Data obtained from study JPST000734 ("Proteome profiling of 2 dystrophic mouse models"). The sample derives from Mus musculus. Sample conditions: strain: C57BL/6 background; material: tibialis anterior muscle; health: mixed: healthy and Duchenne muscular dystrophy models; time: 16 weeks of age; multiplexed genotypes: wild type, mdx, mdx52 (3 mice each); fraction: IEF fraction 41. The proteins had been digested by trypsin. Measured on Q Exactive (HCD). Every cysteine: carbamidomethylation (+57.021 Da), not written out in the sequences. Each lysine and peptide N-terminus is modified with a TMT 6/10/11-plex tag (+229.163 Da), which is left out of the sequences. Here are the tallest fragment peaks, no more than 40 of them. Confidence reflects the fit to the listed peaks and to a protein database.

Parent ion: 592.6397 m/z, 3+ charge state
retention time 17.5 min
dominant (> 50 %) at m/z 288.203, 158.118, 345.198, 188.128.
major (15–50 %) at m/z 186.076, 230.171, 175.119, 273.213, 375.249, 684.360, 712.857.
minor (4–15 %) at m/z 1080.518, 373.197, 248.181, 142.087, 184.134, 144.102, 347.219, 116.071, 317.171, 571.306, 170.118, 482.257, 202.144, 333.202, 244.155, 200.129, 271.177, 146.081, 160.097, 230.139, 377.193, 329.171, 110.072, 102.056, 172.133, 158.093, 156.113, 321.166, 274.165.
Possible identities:
- N[Deamidated]HEEEM[Oxidation]KDLR, probability 0.50
- other, probability 0.50
Neutral mass: 1774.897 Da
Peak labels:
ion	m/z
y1+	175.12
y2+	288.20
b1+	345.20
b2+	482.26
y1-NH3+	158.09
y2-NH3+	271.18
precursor-CH4SO+++	571.31
E immonium	102.06
H immonium	110.07
whole tag	230.17